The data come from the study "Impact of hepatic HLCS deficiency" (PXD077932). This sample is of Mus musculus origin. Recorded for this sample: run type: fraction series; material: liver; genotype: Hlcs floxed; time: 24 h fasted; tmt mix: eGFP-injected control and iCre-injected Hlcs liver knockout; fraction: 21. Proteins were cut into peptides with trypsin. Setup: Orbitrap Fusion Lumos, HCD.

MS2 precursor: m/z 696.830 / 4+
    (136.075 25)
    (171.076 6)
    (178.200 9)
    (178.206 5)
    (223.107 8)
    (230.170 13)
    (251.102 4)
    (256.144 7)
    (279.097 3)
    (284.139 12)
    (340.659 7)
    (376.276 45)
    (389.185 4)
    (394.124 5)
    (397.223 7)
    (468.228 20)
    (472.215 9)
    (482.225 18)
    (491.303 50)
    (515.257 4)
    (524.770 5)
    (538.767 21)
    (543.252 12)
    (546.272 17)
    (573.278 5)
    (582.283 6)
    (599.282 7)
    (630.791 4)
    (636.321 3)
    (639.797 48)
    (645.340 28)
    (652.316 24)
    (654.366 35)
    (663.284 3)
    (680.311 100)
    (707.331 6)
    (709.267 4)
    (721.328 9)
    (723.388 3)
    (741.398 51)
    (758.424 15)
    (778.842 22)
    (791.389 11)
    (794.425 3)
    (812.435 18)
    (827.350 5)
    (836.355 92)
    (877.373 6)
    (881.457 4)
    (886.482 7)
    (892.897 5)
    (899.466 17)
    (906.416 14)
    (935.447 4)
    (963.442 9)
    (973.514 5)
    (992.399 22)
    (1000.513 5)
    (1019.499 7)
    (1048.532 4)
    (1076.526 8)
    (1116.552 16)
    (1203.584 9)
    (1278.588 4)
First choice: RDAEAHPWLSDYDDLTSASYDK(tmt)
Confidence in the match: confident
Alternative assignments: none found
Modified residues: a TMT 6/10/11-plex tag on K22
Elemental formula: C119[13C]4H179N30[15N]O43
Calculated mass: 2783.2878 Da
Backbone bonds with an ion: 18 of 21
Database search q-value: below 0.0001
Source protein: Peroxisomal targeting signal 1 receptor (Pex5, O09012)
Location: 303-324
Observed mass: 2783.291 Da
Order not fixed by the main ion series: R1-E4
What each peak is: 376.28 (y1), 491.30 (y2), 654.37 (y3), 741.40 (y4), 812.44 (y5), 899.47 (y6), 1000.51 (y7), 472.22 (b4), 543.25 (b5), 680.31 (b6), 340.66 (b6++), 389.19 (b7++), 963.44 (b8), 482.23 (b8++), 1076.53 (b9), 538.77 (b9++), 582.28 (b10++), 1278.59 (b11), 639.80 (b11++), 721.33 (b12++), 778.84 (b13++), 836.36 (b14++), 892.90 (b15++), 723.39 (y4-H2O), 794.43 (y5-H2O), 881.46 (y6-H2O), 663.28 (b6-NH3), 573.28 (b10-H2O++), 630.79 (b11-H2O++), 827.35 (b14-H2O++), 515.26 (a5), 652.32 (a6), 935.45 (a8), 1048.53 (a9), 223.11 (int. SY-CO), 251.10 (int. SY), 256.14 (int. PW-CO), 279.10 (int. DY), 284.14 (int. PW), 394.12 (int. DYD), 397.22 (int. PWL), 599.28 (int. PWLSD), 136.08 (imm Y), 230.17 (whole tag)